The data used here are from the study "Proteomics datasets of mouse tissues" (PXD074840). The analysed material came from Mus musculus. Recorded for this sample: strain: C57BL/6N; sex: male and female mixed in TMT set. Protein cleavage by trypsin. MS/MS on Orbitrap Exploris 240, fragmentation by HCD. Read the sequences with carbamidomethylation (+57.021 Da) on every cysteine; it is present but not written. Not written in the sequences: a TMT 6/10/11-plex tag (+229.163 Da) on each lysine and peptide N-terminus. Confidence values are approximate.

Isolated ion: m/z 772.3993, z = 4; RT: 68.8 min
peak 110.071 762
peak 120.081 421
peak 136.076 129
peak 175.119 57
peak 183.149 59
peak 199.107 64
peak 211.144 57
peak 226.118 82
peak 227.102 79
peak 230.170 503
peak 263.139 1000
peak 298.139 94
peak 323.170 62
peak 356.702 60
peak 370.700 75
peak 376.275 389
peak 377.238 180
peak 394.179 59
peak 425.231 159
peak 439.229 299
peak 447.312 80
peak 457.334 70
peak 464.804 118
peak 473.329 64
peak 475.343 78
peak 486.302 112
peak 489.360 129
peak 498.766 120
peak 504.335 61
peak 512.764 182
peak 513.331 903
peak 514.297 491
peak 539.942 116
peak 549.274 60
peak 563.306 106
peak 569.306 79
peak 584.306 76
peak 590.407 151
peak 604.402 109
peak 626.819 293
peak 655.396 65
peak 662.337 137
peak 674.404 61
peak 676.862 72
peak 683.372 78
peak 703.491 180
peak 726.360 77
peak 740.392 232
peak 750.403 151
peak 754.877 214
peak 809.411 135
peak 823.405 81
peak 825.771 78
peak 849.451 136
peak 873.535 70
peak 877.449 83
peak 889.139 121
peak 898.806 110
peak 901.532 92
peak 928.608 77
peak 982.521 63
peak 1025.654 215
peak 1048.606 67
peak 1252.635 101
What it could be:
* FHPEHFLDAQGHFVKPEAFMPF | 99%
Formula: C143[13C]8H210N32[15N]2O34S
Mass error: +0.1 ppm
Cleavages seen: 16 of 21
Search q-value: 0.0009
Specificity: one end was not made by the enzyme
Fragment assignments: 263.139 is y2 | 394.179 is y3 | 377.238 is b1 | 514.297 is b2 | 740.392 is b4 | 370.700 is b4++ | 877.449 is b5 | 439.229 is b5++ | 512.764 is b6++ | 569.306 is b7++ | 1252.635 is b8 | 626.819 is b8++ | 662.337 is b9++ | 726.360 is b10++ | 754.877 is b11++ | 823.405 is b12++ | 549.274 is b12+++ | 750.403 is b15+++ | 825.771 is b17+++ | 849.451 is b18+++ | 486.302 is a2 | 199.107 is internal PE-CO | 227.102 is internal PE | 298.139 is internal PEA | 457.334 is internal VK | 604.402 is internal FVK | 655.396 is internal KPEA | 110.071 is imm(H) | 120.081 is imm(F) | 230.170 is intact tag